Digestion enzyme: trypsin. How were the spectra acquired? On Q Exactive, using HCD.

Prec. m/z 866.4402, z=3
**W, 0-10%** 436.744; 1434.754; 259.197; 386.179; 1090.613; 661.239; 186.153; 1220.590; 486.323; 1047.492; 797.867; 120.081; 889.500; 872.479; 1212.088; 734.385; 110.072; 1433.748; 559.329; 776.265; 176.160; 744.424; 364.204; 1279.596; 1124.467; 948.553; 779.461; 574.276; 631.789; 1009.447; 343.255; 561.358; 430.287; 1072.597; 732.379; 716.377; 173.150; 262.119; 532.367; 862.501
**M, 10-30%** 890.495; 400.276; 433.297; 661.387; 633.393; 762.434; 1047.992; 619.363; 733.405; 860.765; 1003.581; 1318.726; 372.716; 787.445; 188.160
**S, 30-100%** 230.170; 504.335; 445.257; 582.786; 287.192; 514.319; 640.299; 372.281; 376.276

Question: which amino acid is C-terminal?
K (lysine).

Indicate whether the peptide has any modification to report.
Yes, modified as follows: a TMT 6/10/11-plex tag on the N-terminus, deamidation on N11, carbamidomethylation on C12 and a TMT 6/10/11-plex tag on K19.

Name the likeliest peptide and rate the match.
1) [TMT6plex]-GINFTQLSIDN[Deamidated]C[Carbamidomethyl]DRNDAGK[TMT6plex], 0.99

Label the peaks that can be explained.
230.17 = cleaved tag, 504.34 = y3, 445.26 = y6++, 582.79 = y8++, 287.19 = b1, 514.32 = b3, 640.30 = y9++, 372.28 = a2, 376.28 = y1, 890.50 = b6, 400.28 = b2, 433.30 = y2, 661.39 = b4, 633.39 = a4, 762.43 = b5, 1047.99 = b16++ 13C, 619.36 = y4, 733.41 = y5, 860.77 = p-NH3+++, 1003.58 = b7, 1318.73 = b10, 436.74 = y6-NH3++, 1434.75 = b11 13C, 259.20 = a1, 386.18 = internal DRN, 1090.61 = b8, 486.32 = a3, 1047.49 = b16++, 797.87 = y12++, 120.08 = imm(F), 889.50 = y6, 872.48 = b6-H2O, 1433.75 = b11, 744.42 = b5-H2O, 1279.60 = y9, 574.28 = y8-NH3++, 631.79 = y9-NH3++, 1072.60 = b8-H2O, 716.38 = y5-NH3, 262.12 = internal NF, 862.50 = a6

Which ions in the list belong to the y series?
y1, y2, y3, y4, y5, y6, y8, y9 and y12.